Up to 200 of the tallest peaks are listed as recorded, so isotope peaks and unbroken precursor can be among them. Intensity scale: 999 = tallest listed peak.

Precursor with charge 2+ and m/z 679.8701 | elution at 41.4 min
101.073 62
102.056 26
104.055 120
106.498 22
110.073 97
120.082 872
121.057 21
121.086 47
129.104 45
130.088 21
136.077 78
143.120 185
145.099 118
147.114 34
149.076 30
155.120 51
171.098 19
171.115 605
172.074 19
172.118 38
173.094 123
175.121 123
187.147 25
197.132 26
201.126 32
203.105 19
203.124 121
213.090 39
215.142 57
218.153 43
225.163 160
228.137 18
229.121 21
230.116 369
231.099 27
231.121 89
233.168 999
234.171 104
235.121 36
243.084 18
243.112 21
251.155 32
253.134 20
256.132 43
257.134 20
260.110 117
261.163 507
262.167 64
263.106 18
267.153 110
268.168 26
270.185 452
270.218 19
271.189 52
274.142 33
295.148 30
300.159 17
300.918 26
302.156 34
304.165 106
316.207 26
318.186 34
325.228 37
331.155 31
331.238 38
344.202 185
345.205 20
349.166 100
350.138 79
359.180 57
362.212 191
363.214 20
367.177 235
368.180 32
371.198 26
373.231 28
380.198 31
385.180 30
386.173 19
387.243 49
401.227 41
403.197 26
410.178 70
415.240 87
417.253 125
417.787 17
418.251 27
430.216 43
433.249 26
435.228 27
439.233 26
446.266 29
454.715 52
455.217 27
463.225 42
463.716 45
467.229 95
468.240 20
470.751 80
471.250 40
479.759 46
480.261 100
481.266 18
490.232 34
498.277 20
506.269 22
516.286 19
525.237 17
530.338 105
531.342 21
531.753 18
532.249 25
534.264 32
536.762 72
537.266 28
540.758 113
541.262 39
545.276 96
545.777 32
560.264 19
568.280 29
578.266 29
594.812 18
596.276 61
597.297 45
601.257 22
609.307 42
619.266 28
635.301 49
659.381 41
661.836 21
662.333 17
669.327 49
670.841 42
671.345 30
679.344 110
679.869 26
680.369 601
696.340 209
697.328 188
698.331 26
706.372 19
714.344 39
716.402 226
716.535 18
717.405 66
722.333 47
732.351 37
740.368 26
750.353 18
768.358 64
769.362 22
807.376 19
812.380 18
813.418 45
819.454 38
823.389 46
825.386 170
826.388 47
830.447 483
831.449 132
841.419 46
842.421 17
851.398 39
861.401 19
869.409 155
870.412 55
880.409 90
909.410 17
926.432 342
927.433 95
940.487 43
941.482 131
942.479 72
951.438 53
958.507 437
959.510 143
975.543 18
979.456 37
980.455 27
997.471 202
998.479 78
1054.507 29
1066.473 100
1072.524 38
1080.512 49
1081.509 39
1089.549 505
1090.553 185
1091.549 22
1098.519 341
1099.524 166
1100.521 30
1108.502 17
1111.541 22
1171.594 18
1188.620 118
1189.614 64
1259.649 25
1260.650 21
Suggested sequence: VAVMQNGEIIER (0.99)
PTMs: none
Chemical formula: C57H99N17O19S
Calculated mass: 1357.7024 Da
Precursor mass error: +17.1 ppm
Explained intensity: 32%
Bond coverage: 11 of 11
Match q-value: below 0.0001
Precursor neutral mass: 1357.726 Da
Peak identities: [(175.121, "y1"), (304.165, "y2"), (417.253, "y3"), (530.338, "y4"), (659.381, "y5"), (716.402, "y6"), (830.447, "y7"), (958.507, "y8"), (479.759, "y8++"), (1089.549, "y9"), (545.276, "y9++"), (1188.620, "y10"), (594.812, "y10++"), (1259.649, "y11"), (171.115, "b2"), (270.185, "b3"), (401.227, "b4"), (813.418, "y7-NH3"), (941.482, "y8-NH3"), (470.751, "y8-H2O++"), (1072.524, "y9-NH3"), (536.762, "y9-NH3++"), (1171.594, "y10-NH3"), (143.120, "a2"), (373.231, "a4"), (679.869, "prec++"), (300.159, "internal GEI"), (302.156, "internal AVM"), (359.180, "internal VMQ"), (430.216, "internal AVMQ"), (101.073, "imm Q"), (102.056, "imm E"), (104.055, "imm M"), (172.118, "b2 isotope"), (271.189, "b3 isotope"), (471.250, "y8-H2O++ isotope"), (531.342, "y4 isotope"), (537.266, "y9-NH3++ isotope"), (545.777, "y9++ isotope"), (717.405, "y6 isotope"), (831.449, "y7 isotope"), (942.479, "y8-NH3 isotope"), (959.510, "y8 isotope"), (1090.553, "y9 isotope"), (1091.549, "y9 2nd isotope"), (1189.614, "y10 isotope"), (1260.650, "y11 isotope")]
Probably mixed in: FFDAGTSGGMSGAR [z=2] - b2 295.148, b3 410.178, y7 635.301, y8 722.333, y10 880.409, y11 951.438, y12 1066.473

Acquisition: The sample: material: bacterial cells; medium: meat simulation medium; time: exponential growth phase. The protein sample was treated with trypsin for digestion. Run on Q Exactive HF-X, fragmented with HCD.